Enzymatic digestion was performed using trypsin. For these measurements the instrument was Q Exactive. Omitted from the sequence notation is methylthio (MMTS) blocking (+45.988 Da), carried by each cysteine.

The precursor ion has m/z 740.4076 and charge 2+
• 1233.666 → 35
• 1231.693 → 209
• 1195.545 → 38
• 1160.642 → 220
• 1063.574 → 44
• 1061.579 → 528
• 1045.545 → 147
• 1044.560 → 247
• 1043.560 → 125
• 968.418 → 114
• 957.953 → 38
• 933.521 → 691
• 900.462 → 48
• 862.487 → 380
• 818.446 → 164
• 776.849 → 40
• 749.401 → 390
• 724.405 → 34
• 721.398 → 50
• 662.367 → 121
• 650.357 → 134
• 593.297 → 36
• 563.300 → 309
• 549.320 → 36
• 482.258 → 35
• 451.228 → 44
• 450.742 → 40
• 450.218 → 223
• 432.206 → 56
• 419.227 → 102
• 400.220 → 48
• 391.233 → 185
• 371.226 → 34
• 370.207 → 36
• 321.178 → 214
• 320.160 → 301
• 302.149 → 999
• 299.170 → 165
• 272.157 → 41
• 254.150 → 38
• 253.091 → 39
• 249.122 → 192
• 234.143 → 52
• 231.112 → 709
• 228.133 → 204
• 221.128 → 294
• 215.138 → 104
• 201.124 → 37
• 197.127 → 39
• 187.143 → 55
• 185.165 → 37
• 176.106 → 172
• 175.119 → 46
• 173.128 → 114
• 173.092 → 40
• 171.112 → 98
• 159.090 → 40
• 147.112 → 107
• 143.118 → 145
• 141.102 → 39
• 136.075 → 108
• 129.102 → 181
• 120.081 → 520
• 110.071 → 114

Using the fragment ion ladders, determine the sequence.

The neutral mass of the precursor (m/z 740.4076, 2+) is 1478.801 Da.

y ions read from the C-terminal end; the starting point is water plus a proton (19.018):
y1 147.112: +128.094 = K
y2 234.143: +87.031 = S
y3 321.178: +87.035 = S
y4 450.218: +129.040 = E
y5 563.300: +113.082 = L/I
y6 662.367: +99.067 = V
y7 749.401: +87.034 = S
y8 862.487: +113.086 = L/I
y9 933.521: +71.034 = A
y10 1061.579: +128.058 = Q
y11 1160.642: +99.063 = V
y12 1231.693: +71.051 = A
From the end of the y ladder to the whole peptide (MH+): 248.11 = possibly F + T

b-ion ladder, read starting at the N-terminus, from a single proton (1.007):
b2 249.122: +248.115 = possibly F + T
b3 320.160: +71.038 = A
b4 419.227: +99.067 = V
b ion 818.446: +399.219 = a gap, not read here

The steps fix [248.115 Da]AVQALSVLESSK, where a mass stands for residues that they leave open. L is written for L/I.

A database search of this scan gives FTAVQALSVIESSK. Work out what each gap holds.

FT accounts for the 248.115 gap (calc. 248.116).
The whole peptide comes to 1478.798 Da, against 1478.801 measured.

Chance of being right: 99%
Interpreted peaks: immonium F at 120.081; y1-H2O at 129.102; internal AV-CO at 143.118; y1 at 147.112; internal AV at 171.112; internal TA at 173.092; internal LS-CO at 173.128; internal LS at 201.124; a2 at 221.128; internal VQ at 228.133; b2-H2O at 231.112; y2 at 234.143; b2 at 249.122; internal TAV-H2O at 254.150; internal TAV at 272.157; internal AVQ at 299.170; b3-H2O at 302.149; b3 at 320.160; y3 at 321.178; internal AVQA at 370.207; internal ALSV at 371.226; a4 at 391.233; internal TAVQ at 400.220; b4 at 419.227; y4-H2O at 432.206; y4 at 450.218; y5 at 563.300; y6 at 662.367; y7 at 749.401; b8 at 818.446; y8 at 862.487; y9 at 933.521; y10-H2O at 1043.560; y10-NH3 at 1044.560; y10 at 1061.579; y11 at 1160.642; y12 at 1231.693